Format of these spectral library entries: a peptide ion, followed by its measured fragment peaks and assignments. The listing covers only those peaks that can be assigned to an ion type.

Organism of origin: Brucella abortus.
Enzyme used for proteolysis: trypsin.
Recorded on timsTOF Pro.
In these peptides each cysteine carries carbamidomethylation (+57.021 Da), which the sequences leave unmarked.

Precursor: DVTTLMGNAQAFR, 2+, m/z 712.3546
m/z=298.141; intensity=17; assignment=b3-H2O+
m/z=316.185; intensity=10; assignment=internal-TTL
m/z=399.189; intensity=47; assignment=b4-H2O+
m/z=512.269; intensity=18; assignment=b5-H2O+
m/z=521.276; intensity=12; assignment=y4+
m/z=530.291; intensity=8; assignment=b5+
m/z=575.294; intensity=13; assignment=y5-NH3+
m/z=706.366; intensity=7; assignment=y6+
m/z=746.359; intensity=11; assignment=y7-NH3+
m/z=763.386; intensity=91; assignment=y7+
m/z=877.402; intensity=7; assignment=y8-NH3+
m/z=894.430; intensity=100; assignment=y8+
m/z=1007.506; intensity=35; assignment=y9+
m/z=1108.575; intensity=6; assignment=y10+
m/z=1209.596; intensity=7; assignment=y11+
Estimated probability: 99%

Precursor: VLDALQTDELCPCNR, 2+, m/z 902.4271
m/z=300.155; intensity=5; assignment=internal-LDA
m/z=328.185; intensity=7; assignment=b3+
m/z=459.211; intensity=8; assignment=internal-TDEL
m/z=484.312; intensity=16; assignment=a5+
m/z=512.304; intensity=18; assignment=b5+
m/z=546.247; intensity=90; assignment=y4+
m/z=637.766; intensity=6; assignment=y10-H2O++
m/z=706.278; intensity=55; assignment=y5+
m/z=723.399; intensity=10; assignment=b7-H2O+
m/z=741.412; intensity=16; assignment=b7+
m/z=819.360; intensity=18; assignment=y6+
m/z=856.441; intensity=14; assignment=b8+
m/z=893.414; intensity=18; assignment=p-H2O++
m/z=948.397; intensity=6; assignment=y7+
m/z=985.483; intensity=12; assignment=b9+
m/z=1063.418; intensity=19; assignment=y8+
m/z=1098.562; intensity=24; assignment=b10+
m/z=1164.474; intensity=56; assignment=y9+
m/z=1258.607; intensity=9; assignment=b11+
m/z=1292.542; intensity=27; assignment=y10+
m/z=1405.612; intensity=8; assignment=y11+
m/z=1704.781; intensity=19; assignment=y14+
m/z=1803.836; intensity=100; assignment=p+
Estimated probability: 99%

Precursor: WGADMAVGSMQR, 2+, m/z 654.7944
m/z=244.106; intensity=8; assignment=b2+
m/z=315.150; intensity=5; assignment=b3+
m/z=434.219; intensity=6; assignment=y3+
m/z=533.219; intensity=12; assignment=a5+
m/z=543.199; intensity=5; assignment=b5-H2O+
m/z=561.207; intensity=7; assignment=b5+
m/z=561.237; intensity=4; assignment=y5-NH3+
m/z=578.273; intensity=76; assignment=y5+
m/z=677.344; intensity=38; assignment=y6+
m/z=748.370; intensity=37; assignment=y7+
m/z=875.372; intensity=4; assignment=b9+
m/z=879.416; intensity=12; assignment=y8+
m/z=1308.577; intensity=100; assignment=p+
Estimated probability: 99%